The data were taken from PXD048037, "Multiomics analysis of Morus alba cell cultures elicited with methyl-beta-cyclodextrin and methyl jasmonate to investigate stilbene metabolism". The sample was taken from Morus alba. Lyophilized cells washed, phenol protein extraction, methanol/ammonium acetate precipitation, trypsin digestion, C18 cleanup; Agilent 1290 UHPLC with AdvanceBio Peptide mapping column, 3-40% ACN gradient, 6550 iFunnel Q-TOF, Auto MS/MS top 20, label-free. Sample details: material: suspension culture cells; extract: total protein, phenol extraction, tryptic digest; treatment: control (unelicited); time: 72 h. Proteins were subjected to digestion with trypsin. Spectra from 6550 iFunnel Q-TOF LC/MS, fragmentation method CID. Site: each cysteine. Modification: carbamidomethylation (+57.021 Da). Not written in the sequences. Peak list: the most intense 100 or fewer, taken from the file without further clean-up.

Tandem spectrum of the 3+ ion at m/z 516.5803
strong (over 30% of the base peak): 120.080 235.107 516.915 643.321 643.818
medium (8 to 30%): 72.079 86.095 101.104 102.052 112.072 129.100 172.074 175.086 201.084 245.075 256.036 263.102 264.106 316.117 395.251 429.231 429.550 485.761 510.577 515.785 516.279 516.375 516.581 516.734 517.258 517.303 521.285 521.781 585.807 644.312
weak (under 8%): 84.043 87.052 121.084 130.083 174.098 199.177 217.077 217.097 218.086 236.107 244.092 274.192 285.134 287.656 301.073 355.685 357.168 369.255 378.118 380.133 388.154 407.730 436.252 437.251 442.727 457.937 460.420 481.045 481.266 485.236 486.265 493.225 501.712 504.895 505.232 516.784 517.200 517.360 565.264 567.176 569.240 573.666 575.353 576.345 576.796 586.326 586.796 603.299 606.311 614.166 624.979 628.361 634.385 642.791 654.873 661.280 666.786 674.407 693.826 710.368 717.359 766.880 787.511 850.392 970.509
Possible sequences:
  DFDEALFHHFAAK (99%)
Mods: none; Monoisotopic mass: 1546.7205 Da; Precursor error: -0.9 ppm; Explained intensity: 53%; Cleavages seen: 7 of 12; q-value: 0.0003; Protein match: Heat shock 70 kDa protein 15 (L484_026175, W9R6E1); Order not fixed by the main ion series: D1-F2, F10-K13
Annotated peaks:
84.043	immonium E-H2O
86.095	immonium L/I
120.080	immonium F
121.084	immonium F isotope
129.100	y1-H2O
201.084	internal EA
235.107	a2
245.075	internal DE
263.102	b2
264.106	b2 isotope
285.134	internal FH
355.685	y6++
429.231	y7++
436.252	y4
485.761	y8++
486.265	y8++ isotope
493.225	internal HHFA
510.577	p-H2O+++
516.581	p+++
516.915	p+++ isotope
521.285	y9++
576.796	y10-H2O++
585.807	y10++
643.321	y11++
643.818	y11++ isotope
710.368	y6
970.509	y8